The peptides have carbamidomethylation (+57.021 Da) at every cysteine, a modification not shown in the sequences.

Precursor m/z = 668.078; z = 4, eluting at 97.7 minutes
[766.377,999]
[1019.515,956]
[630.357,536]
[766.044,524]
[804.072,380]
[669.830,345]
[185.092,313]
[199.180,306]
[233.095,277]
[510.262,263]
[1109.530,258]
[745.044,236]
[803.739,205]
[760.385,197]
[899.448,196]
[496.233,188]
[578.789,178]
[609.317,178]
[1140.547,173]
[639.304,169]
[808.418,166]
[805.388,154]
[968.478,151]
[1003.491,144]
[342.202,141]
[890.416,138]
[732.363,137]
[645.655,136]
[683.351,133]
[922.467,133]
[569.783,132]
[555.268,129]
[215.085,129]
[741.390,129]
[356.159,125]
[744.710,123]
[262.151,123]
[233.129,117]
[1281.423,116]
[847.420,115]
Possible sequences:
1) EMITM[Oxidation]LHYDLLHHPYEPSGNKK (80%)
2) EM[Oxidation]ITMLHYDLLHHPYEPSGNKK (20%)
Same sequence; the site is what is uncertain.
Source protein: Cell division cycle 5-like protein (CDC5L, Q99459)
Protein's organism: Homo sapiens
Precursor neutral mass: 2668.283 Da
Matched peaks under the best match: 766.377 -> y19+++ M+1 | 1019.515 -> y9 | 630.357 -> y6 | 766.044 -> y19+++ | 804.072 -> y20+++ M+1 | 185.092 -> int(PS) | 233.095 -> a2 | 510.262 -> y9++ | 803.739 -> y20+++ | 899.448 -> y15++ | 578.789 -> y10++ | 342.202 -> int(DLL) | 732.363 -> y18+++ | 645.655 -> y16+++ | 683.351 -> y17+++ | 922.467 -> y8 | 569.783 -> y10-H2O++ | 741.390 -> y7-H2O | 356.159 -> int(PSGN) | 847.420 -> y21+++

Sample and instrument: The sample was taken from Homo sapiens. Sample details: strain: LoVo. The protease here was trypsin. The peptide ions were fragmented by HCD.